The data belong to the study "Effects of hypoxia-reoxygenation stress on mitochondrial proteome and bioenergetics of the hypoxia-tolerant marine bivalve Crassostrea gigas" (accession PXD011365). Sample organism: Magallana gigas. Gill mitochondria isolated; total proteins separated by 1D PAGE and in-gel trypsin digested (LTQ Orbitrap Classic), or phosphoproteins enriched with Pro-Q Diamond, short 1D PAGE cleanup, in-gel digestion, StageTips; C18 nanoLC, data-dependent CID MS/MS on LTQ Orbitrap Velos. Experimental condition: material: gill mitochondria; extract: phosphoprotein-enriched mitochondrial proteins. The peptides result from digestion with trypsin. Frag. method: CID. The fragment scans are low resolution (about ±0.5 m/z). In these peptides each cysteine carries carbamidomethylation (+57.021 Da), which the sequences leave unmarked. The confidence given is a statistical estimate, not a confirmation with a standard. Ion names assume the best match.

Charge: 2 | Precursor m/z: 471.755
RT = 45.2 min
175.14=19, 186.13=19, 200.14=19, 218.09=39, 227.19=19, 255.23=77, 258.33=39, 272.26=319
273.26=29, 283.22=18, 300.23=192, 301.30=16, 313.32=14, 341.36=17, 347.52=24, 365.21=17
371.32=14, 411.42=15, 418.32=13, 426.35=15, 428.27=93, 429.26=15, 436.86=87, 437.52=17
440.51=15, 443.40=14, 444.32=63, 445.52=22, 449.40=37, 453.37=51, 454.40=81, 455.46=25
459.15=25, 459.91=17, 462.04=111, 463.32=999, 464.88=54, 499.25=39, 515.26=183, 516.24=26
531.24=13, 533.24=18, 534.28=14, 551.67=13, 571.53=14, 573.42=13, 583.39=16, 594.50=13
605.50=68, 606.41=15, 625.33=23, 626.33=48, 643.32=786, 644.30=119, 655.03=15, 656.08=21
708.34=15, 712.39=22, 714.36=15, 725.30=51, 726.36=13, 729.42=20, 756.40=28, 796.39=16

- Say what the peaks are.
  y2 +AK 218.09; y4 +PE 444.32; y5 +A 515.26; y5++ 258.33; y6 +Q 643.32; y7 +I 756.40; b2 +WI 300.23; b3 +Q 428.27; b4 +A 499.25; b6 +PE 725.30; y6-H2O 625.33; y6-NH3 626.33; a2 272.26; b3 13C 429.26; y5 13C 516.24; y6 13C 644.30; b6 13C 726.36

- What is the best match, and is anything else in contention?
  WIQAPEAK
Assignment confidence: 99%
Other contenders: none close

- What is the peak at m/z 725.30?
  m/z 725.30 represents b6, namely the first 6 residues (WIQAPE), charge 1+.

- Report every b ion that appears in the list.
  b2, b3, b4 and b6.

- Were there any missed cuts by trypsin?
  Count: 0.